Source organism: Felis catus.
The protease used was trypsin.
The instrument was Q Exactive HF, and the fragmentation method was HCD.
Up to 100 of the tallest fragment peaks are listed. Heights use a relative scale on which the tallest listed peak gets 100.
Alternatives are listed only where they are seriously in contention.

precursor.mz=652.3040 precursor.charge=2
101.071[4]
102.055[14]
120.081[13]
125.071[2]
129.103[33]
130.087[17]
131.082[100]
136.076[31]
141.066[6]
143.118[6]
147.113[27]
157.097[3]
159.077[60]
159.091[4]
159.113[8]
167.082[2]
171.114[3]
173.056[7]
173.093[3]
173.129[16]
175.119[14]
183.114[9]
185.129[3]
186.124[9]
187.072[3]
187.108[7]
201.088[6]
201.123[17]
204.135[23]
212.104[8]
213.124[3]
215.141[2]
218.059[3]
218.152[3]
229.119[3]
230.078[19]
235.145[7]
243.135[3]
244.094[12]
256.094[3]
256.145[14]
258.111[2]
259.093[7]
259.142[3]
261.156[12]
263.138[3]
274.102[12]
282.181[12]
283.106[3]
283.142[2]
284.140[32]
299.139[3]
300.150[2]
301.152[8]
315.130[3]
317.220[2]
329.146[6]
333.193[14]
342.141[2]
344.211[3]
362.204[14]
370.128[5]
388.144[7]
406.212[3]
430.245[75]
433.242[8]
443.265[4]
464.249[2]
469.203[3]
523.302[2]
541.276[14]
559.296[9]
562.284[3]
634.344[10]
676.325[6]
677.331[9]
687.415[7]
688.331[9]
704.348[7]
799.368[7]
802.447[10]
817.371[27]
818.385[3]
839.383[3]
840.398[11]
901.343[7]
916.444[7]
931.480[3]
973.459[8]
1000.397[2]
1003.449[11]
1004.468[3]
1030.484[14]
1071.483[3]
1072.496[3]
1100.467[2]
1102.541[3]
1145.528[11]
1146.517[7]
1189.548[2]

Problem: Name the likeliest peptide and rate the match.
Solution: SADGGVEEEPWK
Confidence: 0.90

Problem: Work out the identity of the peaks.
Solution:
  147.113 y1
  333.193 y2
  430.245 y3
  688.331 y5
  817.371 y6
  916.444 y7
  973.459 y8
  1030.484 y9
  159.077 b2
  274.102 b3
  388.144 b5
  129.103 y1-H2O
  130.087 y1-NH3
  541.276 y4-H2O
  799.368 y6-H2O
  141.066 b2-H2O
  256.094 b3-H2O
  469.203 b6-H2O
  131.082 a2
  157.097 internal GV
  173.056 internal DG
  187.072 internal AD
  229.119 internal VE
  230.078 internal DGG
  244.094 internal ADG
  256.145 internal PW-CO
  259.093 internal EE
  284.140 internal PW
  329.146 internal DGGV
  102.055 immonium E
  159.091 immonium W
Likely also present: ISVYYNEATGGK [z=2] - b2 201.123, y2 204.135, y3 261.156, y4 362.204, y5 433.242, y6 562.284, y7 676.325